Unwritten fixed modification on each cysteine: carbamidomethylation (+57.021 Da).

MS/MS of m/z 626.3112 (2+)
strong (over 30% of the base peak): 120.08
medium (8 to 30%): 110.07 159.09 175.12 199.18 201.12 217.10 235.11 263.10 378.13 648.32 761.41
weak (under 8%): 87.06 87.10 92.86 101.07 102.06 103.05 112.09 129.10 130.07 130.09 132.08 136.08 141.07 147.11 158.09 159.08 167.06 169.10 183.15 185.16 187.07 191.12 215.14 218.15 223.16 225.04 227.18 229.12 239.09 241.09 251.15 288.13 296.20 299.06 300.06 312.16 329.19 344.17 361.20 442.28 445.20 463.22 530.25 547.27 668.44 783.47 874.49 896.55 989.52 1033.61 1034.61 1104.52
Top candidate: FDDILTWWR (99%)
Theoretical neutral mass: 1250.6084 Da
Bonds covered: 7 of 8
Observed mass: 1250.608 Da
Annotated peaks: y1 175.12, y2 361.20, y3 547.27, y4 648.32, y5 761.41, y6 874.49, y7 989.52, b2 263.10, b3 378.13, y1-NH3 158.09, y2-NH3 344.17, y3-NH3 530.25, a2 235.11, int(IL-CO) 199.18, int(DI-CO) 201.12, int(LT) 215.14, int(IL) 227.18, int(DI) 229.12, int(TW) 288.13, imm(R-NH3) 112.09, imm(F) 120.08, imm(W) 159.09

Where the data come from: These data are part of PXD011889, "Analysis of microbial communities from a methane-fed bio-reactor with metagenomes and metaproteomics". The sample: organism: bioreactor microbial community (Methylocystis, Pseudoxanthomonas, Meiothermus); treatment: methane with selenate as electron acceptor. Proteolysis: trypsin. The spectra come from Q Exactive Plus, and fragmentation was by HCD.